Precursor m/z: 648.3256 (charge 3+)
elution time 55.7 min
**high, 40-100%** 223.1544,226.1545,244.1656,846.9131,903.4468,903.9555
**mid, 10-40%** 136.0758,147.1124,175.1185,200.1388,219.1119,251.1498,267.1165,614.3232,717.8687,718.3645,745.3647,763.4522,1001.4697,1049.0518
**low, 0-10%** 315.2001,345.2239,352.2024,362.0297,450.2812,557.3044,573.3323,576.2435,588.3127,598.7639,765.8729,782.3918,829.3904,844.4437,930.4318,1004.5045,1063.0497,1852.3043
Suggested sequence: HIEELRNEGYEVEAVR
Probability: 90%
Mods: none
Chemical formula: C83H131N25O29
Calculated mass: 1941.9545 Da
Error: +0.3 ppm
Intensity explained: 54%
Source protein: Bifunctional ligase/repressor BirA (birA, A0ABN3Z9T0)
Protein positions: 40-55
Measured neutral mass: 1941.955 Da
Fragment assignments: {"y1": 175.1185, "y3": 345.2239, "y5": 573.3323, "y12++": 717.8687, "y13++": 782.3918, "y14++": 846.9131, "y15++": 903.4468, "b2": 251.1498, "a2": 223.1544, "imm(Y)": 136.0758, "y12++ isotope": 718.3645, "y15++ isotope": 903.9555}

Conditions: Source species: Bacillus atrophaeus ATCC 9372. Conditions of this sample: strain: ATCC 9372; material: spores; extract: SDS-PAGE single band, trypsin digest. The peptides result from digestion with trypsin. Note that the instrument was Q Exactive HF.